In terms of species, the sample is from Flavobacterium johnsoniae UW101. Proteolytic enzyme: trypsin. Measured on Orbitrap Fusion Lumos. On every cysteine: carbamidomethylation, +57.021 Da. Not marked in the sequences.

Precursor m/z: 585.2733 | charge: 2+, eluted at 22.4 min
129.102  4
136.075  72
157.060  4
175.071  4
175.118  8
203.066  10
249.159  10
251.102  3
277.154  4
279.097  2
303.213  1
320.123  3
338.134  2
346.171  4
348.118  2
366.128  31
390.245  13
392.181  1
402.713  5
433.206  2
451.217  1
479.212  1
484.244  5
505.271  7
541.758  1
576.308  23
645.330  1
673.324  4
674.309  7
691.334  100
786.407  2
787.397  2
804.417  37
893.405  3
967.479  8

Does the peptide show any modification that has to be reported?
Yes. Present: deamidation on N5.

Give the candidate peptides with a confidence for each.
SDYLN[Deamidated]ADSKR [high]

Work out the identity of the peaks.
mz,ion
136.075,imm(Y)
175.071,a2
175.118,y1
203.066,b2
249.159,internal YL-CO
251.102,internal DY-CO
277.154,internal YL
279.097,internal DY
303.213,y2
338.134,a3
346.171,y6 2+
348.118,b3-H2O
366.128,b3
390.245,y3
392.181,internal DYL
402.713,y7 2+
451.217,a4
479.212,b4
484.244,y8 2+
505.271,y4
541.758,y9 2+
576.308,y5
673.324,y6-H2O
674.309,y6-NH3
691.334,y6
786.407,y7-H2O
787.397,y7-NH3
804.417,y7
967.479,y8

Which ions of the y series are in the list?
y1, y2, y3, y4, y5, y6, y7, y8 and y9.